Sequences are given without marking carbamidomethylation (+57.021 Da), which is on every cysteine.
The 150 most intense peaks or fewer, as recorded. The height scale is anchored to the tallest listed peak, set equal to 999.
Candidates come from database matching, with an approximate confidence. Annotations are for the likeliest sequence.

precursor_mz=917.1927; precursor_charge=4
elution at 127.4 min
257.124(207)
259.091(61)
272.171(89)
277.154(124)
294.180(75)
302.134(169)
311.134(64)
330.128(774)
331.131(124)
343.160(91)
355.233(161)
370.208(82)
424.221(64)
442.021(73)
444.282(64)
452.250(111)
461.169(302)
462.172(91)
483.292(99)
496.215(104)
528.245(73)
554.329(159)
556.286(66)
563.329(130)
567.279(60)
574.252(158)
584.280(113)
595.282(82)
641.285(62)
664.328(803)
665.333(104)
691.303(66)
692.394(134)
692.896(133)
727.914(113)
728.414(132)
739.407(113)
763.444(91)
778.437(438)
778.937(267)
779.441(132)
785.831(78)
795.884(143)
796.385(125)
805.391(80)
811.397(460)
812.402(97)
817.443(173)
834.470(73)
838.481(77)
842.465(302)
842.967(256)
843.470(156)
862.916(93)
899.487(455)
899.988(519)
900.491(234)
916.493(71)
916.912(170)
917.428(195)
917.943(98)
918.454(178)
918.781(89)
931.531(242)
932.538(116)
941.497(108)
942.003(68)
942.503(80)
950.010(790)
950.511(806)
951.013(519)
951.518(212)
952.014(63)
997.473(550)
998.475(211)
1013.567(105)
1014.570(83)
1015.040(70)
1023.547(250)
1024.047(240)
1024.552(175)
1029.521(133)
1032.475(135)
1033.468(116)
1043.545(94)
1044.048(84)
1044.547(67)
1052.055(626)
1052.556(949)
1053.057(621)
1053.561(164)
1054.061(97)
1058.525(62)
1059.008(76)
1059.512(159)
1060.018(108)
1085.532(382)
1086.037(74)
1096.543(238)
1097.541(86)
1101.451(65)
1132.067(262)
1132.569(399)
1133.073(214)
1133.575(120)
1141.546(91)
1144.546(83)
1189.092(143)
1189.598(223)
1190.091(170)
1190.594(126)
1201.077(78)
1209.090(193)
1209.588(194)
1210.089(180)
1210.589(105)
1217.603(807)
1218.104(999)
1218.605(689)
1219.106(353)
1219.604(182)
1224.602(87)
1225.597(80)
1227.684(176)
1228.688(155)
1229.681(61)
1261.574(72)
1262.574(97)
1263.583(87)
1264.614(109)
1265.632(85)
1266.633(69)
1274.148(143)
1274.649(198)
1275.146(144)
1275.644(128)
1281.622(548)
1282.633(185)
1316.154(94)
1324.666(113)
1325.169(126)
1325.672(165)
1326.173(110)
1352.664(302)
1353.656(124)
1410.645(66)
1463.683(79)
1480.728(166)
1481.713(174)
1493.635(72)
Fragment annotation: y(5) 563.329; y(7) +TV 763.444; y(9) +PA 931.531; y(12) +PQA 1227.684; y(13)(2+) +R 692.394; y(14)(2+) +A 727.914; y(15)(2+) +T 778.437; y(16)(2+) +Q 842.465; y(17)(2+) +N 899.487; y(18)(2+) +T 950.010; y(19)(2+) +F 1023.547; y(20)(2+) +G 1052.055; y(21)(2+) +C 1132.067; y(22)(2+) +N 1189.092; y(23)(2+) +G 1217.603; y(24)(2+) +L 1274.148; y(25)(2+) +T 1324.666; b(3) +DDV 330.128; b(4) +M 461.169; b(5) +L 574.252; y(18)-NH3(2+) 941.497; y(19)-NH3(2+) 1015.040; y(20)-NH3(2+) 1043.545; y(23)-NH3(2+) 1209.090; y(25)-NH3(2+) 1316.154; y(28)-H2O(2+) 1480.728; b(10)-H2O 1101.451; a(3) 302.134; int LND 343.160; b(3) isotope 331.131; b(4) isotope 462.172; y(13)(2+) isotope 692.896; y(14)(2+) isotope 728.414; y(15)(2+) isotope 778.937; y(15)(2+) 2nd isotope 779.441; y(16)(2+) isotope 842.967; y(16)(2+) 2nd isotope 843.470; y(17)(2+) isotope 899.988; y(17)(2+) 2nd isotope 900.491; y(9) isotope 932.538; y(18)-NH3(2+) isotope 942.003; y(18)-NH3(2+) 2nd isotope 942.503; y(18)(2+) isotope 950.511; y(18)(2+) 2nd isotope 951.013; y(18)(2+) 3rd isotope 951.518; y(19)(2+) isotope 1024.047; y(19)(2+) 2nd isotope 1024.552; y(20)-NH3(2+) isotope 1044.048; y(20)-NH3(2+) 2nd isotope 1044.547; y(20)(2+) isotope 1052.556; y(20)(2+) 2nd isotope 1053.057; y(20)(2+) 3rd isotope 1053.561; y(21)(2+) isotope 1132.569; y(21)(2+) 2nd isotope 1133.073; y(21)(2+) 3rd isotope 1133.575; y(22)(2+) isotope 1189.598; y(22)(2+) 2nd isotope 1190.091; y(22)(2+) 3rd isotope 1190.594; y(23)-NH3(2+) isotope 1209.588; y(23)-NH3(2+) 2nd isotope 1210.089; y(23)-NH3(2+) 3rd isotope 1210.589; y(23)(2+) isotope 1218.104; y(23)(2+) 2nd isotope 1218.605; y(23)(2+) 3rd isotope 1219.106; y(12) isotope 1228.688; y(24)(2+) isotope 1274.649; y(24)(2+) 2nd isotope 1275.146; y(24)(2+) 3rd isotope 1275.644; y(25)(2+) isotope 1325.169; y(25)(2+) 2nd isotope 1325.672; y(25)(2+) 3rd isotope 1326.173
First choice: DDVMLNDSQTLGNCGFTNQTARPQAPATVGLAFR, probability 0.99
Monoisotopic mass: 3664.7362 Da
Explained intensity: 63%
Bonds covered: 20 of 33
Protein match: Elongin-B (elob, A0A671YFT1)
Protein positions: 42-75
Precursor neutral mass: 3664.742 Da
Order not shown by the fragments: D1-V3, N6-Q9, P23-A25, P26-A27, T28-V29, G30-R34

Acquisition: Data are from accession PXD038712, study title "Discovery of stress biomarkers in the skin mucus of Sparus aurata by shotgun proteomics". The sample derives from Sparus aurata. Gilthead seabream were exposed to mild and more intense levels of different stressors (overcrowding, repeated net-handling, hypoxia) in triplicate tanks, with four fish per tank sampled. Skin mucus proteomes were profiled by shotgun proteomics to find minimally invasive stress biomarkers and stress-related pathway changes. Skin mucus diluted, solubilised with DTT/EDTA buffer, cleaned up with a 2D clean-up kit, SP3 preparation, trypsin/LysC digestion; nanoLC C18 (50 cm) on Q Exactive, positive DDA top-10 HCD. Conditions of this sample: material: skin mucus; treatment: hypoxia. Protease for the digest: trypsin. Mass spectrometer used: Q Exactive.